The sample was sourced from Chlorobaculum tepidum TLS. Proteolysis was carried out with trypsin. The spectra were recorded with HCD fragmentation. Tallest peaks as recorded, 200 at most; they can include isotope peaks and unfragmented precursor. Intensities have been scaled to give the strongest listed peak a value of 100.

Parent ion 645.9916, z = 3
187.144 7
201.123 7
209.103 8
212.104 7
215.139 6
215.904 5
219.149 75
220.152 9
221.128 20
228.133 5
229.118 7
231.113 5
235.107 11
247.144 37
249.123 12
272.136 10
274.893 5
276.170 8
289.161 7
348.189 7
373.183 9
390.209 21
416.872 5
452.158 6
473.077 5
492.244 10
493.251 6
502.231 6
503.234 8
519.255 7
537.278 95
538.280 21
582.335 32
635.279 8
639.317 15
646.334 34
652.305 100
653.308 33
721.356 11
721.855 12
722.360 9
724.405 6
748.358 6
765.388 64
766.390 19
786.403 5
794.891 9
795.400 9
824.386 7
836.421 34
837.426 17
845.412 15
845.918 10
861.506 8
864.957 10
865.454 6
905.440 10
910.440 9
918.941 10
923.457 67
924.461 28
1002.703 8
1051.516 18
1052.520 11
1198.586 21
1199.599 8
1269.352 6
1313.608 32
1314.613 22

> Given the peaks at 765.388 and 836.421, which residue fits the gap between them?
The peaks are 71.033 apart, matching alanine (A) with residue mass 71.037.

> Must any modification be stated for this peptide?
No, nothing to report.

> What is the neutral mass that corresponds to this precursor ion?
1934.953 Da, i.e. (m/z − 1.00728) × 3.

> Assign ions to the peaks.
289.161 y2, 390.209 y3, 537.278 y4, 652.305 y5, 765.388 y6, 836.421 y7, 923.457 y8, 1051.516 y9, 1198.586 y10, 1313.608 y11, 721.356 y12^2, 794.891 y13^2, 845.412 y14^2, 918.941 y15^2, 247.144 b2, 348.189 b3, 272.136 y2-NH3, 373.183 y3-NH3, 635.279 y5-NH3, 748.358 y6-NH3, 905.440 y8-H2O, 910.440 y15-NH3^2, 219.149 a2, 201.123 int. LD-CO, 221.128 int. FT-CO, 229.118 int. LD, 231.113 int. FT-H2O, 249.123 int. FT, 276.170 int. FK, 492.244 int. TFKD, 519.255 int. KDFQ, 220.152 a2 13C, 493.251 int. TFKD 13C, 538.280 y4 13C, 653.308 y5 13C, 721.855 y12^2 13C, 722.360 y12^2 13C2, 766.390 y6 13C, 837.426 y7 13C, 845.918 y14^2 13C, 924.461 y8 13C, 1052.520 y9 13C, 1199.599 y10 13C, 1314.613 y11 13C

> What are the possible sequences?
VFTFKDFQSALDFTNR
Match confidence: 0.99
Close rivals: none in contention

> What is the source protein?
Putative pterin-4-alpha-carbinolamine dehydratase (CT0342, Q8KFI4), residues 48 to 63.